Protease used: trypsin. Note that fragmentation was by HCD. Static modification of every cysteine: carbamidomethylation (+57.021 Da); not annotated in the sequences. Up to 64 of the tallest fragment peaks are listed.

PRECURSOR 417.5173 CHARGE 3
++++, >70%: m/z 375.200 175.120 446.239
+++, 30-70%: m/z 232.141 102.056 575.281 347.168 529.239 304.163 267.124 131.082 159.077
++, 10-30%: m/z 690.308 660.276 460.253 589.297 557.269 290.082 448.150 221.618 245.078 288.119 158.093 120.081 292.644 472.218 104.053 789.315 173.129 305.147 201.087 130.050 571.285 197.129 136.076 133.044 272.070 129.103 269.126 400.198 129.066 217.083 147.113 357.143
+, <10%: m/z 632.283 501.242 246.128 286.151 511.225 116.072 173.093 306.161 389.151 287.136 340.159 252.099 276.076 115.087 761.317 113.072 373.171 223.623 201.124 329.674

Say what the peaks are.
175.12 -> y1 +R; 304.16 -> y2 +E; 375.20 -> y3 +A; 446.24 -> y4 +A; 223.62 -> y4^2+; 575.28 -> y5 +E; 690.31 -> y6 +D; 159.08 -> b2 +SA; 288.12 -> b3 +E; 448.15 -> b4 +C; 158.09 -> y1-17; 286.15 -> y2-18; 287.14 -> y2-17; 557.27 -> y5-18; 131.08 -> a2; 173.09 -> int AE-28; 201.09 -> int AE; 217.08 -> int DE-28; 245.08 -> int DE; 272.07 -> int EC-18; 290.08 -> int EC; 389.15 -> int CID; 102.06 -> imm E; 133.04 -> imm C(cam)

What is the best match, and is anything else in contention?
SAECIDEAAER
Estimated confidence: 0.99

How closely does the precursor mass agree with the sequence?
The error is +4.5 ppm relative to the theoretical m/z of 417.5154.

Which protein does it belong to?
Xaa-Arg dipeptidase (PM20D2, Q8IYS1), residues 27 to 37.

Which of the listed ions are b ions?
b2, b3 and b4.

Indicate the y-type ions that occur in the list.
y1, y2, y3, y4, y5 and y6.